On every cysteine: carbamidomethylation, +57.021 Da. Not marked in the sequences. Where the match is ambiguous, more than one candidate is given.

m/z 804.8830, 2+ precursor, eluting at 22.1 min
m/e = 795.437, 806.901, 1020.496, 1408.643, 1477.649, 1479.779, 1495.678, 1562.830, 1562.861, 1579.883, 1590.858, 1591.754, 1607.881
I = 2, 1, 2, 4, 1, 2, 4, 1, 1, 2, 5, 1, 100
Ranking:
1. ISLN[Deamidated]CEESASNKQK [weak, 50%]
What each peak is: 1408.643 (y12), 1495.678 (y13), 1020.496 (y9), 1477.649 (y13-H2O)

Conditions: The biological material was derived from Chryseobacterium nematophagum. Sample details: material: culture supernatant (secreted proteins); genotype: wild type; time: overnight culture; extract: TCA precipitation. enzyme=trypsin. Which instrument? timsTOF HT.